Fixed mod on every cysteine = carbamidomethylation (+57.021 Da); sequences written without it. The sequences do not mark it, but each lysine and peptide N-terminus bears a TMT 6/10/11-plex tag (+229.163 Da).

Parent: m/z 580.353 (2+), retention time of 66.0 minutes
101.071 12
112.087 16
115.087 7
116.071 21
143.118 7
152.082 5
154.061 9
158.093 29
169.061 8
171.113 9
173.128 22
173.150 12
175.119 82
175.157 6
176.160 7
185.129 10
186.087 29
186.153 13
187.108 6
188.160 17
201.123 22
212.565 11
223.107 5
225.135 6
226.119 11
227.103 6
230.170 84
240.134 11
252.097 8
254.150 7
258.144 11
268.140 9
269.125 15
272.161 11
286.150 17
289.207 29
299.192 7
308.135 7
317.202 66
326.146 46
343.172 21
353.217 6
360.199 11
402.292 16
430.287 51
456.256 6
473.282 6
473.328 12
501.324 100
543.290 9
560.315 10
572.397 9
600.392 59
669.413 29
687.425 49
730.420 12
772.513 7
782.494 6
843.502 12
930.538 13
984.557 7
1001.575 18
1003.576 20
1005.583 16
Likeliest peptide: SLAVSLGQR, probability 99%
Formula: C47[13C]4H91N14[15N]O15; Bond coverage: 7 of 8; Measured neutral mass: 1158.691 Da; Specificity: one end was not made by the enzyme; Order taken from the database: G7-Q8
Fragment assignments:
- Imm-Q, 101.07
- Imm-R-NH3, 112.09
- int. AV-CO, 143.12
- y1-NH3, 158.09
- int. AV, 171.11
- int. SL-CO, 173.13
- y1, 175.12
- int. LA, 185.13
- int. GQ, 186.09
- int. VS, 187.11
- int. SL, 201.12
- intact tag, 230.17
- int. AVS-H2O, 240.13
- int. AVS, 258.14
- y2-NH3, 286.15
- a1, 289.21
- b1, 317.20
- y3-NH3, 343.17
- y3, 360.20
- a2, 402.29
- b2, 430.29
- y4-NH3, 456.26
- y4, 473.28
- a3, 473.33
- b3, 501.32
- y5-NH3, 543.29
- y5, 560.32
- a4, 572.40
- b4, 600.39
- b5-H2O, 669.41
- b5, 687.43
- y7, 730.42
- b6-H2O, 782.49
- y8, 843.50

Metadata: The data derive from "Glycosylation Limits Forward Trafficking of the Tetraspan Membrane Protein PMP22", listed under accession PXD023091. The sample originates from Homo sapiens. Cleavage enzyme: trypsin. Method used for fragmentation: HCD.